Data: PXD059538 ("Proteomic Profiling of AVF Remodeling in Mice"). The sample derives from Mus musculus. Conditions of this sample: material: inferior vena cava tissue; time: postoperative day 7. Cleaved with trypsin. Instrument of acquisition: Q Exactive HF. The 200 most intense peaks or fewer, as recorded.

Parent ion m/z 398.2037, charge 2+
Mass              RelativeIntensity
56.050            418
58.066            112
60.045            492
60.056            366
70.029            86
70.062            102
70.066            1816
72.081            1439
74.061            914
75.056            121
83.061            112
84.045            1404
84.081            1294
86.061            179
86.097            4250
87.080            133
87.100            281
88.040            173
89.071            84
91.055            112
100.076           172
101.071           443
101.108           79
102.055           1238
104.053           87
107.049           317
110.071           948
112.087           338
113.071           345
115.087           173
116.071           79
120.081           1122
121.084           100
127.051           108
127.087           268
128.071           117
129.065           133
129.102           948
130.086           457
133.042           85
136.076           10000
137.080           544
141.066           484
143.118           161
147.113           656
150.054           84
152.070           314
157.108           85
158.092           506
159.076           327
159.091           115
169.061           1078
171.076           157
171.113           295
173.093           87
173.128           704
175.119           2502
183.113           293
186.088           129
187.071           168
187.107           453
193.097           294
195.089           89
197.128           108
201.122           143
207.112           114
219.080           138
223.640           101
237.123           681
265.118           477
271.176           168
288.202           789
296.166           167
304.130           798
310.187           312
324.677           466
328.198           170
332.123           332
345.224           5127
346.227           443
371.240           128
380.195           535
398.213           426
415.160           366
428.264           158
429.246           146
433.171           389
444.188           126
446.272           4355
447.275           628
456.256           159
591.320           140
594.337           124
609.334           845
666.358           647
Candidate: EGYTGLR
ID confidence: 99%
Modifications: none | Molecular formula: C34H54N10O12 | Theoretical neutral mass: 794.3923 Da | Error: +0.7 ppm | Share of listed intensity explained: 66% | Bond coverage: 6 of 6 | Protein match: Laminin subunit beta-2 (Lamb2, Q61292) | Residues: 959-965 | Neutral mass: 794.393 Da | Residues whose order the peaks leave open: none
Marked peaks: 74.06 (immonium T), 84.05 (immonium E-H2O), 86.10 (immonium L/I), 87.10 (immonium L/I 13C), 102.06 (a1), 112.09 (immonium R-NH3), 136.08 (immonium Y), 137.08 (immonium Y 13C), 143.12 (internal-GL-CO), 157.11 (y1-H2O), 158.09 (y1-NH3), 159.08 (a2), 169.06 (b2-H2O), 171.11 (internal-GL), 175.12 (y1), 187.07 (b2), 223.64 (y4++), 237.12 (internal-YT-CO), 265.12 (internal-YT), 271.18 (y2-NH3), 288.20 (y2), 296.17 (y5-H2O++), 324.68 (y6-H2O++), 328.20 (y3-NH3), 332.12 (b3-H2O), 345.22 (y3), 346.23 (y3 13C), 428.26 (y4-H2O), 429.25 (y4-NH3), 433.17 (b4-H2O), 446.27 (y4), 447.28 (y4 13C), 591.32 (y5-H2O), 609.33 (y5), 666.36 (y6)